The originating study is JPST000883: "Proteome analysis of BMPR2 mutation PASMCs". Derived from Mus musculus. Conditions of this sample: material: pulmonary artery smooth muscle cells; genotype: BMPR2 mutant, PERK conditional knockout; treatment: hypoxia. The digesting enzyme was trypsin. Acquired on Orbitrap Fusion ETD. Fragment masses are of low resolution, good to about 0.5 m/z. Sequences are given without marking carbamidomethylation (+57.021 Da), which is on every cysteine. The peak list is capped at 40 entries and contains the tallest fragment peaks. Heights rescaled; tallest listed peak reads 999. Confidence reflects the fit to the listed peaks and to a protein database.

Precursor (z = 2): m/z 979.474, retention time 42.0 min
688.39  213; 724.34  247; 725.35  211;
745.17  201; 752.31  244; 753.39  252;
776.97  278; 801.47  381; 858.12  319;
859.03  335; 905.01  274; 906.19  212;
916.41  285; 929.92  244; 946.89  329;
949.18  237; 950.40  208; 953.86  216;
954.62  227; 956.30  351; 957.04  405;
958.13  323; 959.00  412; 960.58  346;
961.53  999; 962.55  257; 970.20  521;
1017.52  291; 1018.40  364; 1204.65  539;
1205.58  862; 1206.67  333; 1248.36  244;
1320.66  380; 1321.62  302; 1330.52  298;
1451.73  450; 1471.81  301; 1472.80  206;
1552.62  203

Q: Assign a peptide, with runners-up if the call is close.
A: EIYTMDSTTDIKADINK
How sure: firm, 99%

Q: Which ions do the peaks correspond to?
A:
y6: 688.39
y7: 801.47
y8: 916.41
y9: 1017.52
y11: 1205.58
y12: 1320.66
y13: 1451.73
y14: 1552.62
y14^2: 776.97
b6: 753.39
parent-H2O^2: 970.20
y11+i: 1206.67
y12+i: 1321.62